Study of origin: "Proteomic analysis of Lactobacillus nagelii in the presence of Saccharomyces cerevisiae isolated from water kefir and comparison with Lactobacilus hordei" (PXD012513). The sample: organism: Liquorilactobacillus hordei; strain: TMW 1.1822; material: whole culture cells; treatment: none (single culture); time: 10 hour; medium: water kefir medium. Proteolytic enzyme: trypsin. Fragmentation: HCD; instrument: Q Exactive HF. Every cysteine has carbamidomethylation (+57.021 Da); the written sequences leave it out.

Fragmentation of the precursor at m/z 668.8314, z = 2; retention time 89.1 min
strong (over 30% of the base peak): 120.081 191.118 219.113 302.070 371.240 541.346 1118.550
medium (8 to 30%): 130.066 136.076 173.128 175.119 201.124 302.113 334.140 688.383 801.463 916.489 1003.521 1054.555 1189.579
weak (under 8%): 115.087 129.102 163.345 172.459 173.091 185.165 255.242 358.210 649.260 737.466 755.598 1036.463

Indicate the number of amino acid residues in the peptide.
It contains 12 residues.

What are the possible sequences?
FADSDLM(+15.99)GLPVR - near certain

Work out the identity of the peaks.
175.119 = y1, 371.240 = y3, 541.346 = y5, 688.383 = y6, 801.463 = y7, 916.489 = y8, 1003.521 = y9, 1118.550 = y10, 1189.579 = y11, 219.113 = b2, 334.140 = b3, 737.466 = y7-CH4SO, 1054.555 = y10-CH4SO, 191.118 = a2, 120.081 = imm. F

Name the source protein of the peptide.
Proline--tRNA ligase (proS, A0A3Q8C9P8, Liquorilactobacillus hordei), residues 516 to 527.

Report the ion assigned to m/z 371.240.
At m/z 371.240 the ion is y3, which denotes the last 3 residues (PVR), charge 1+.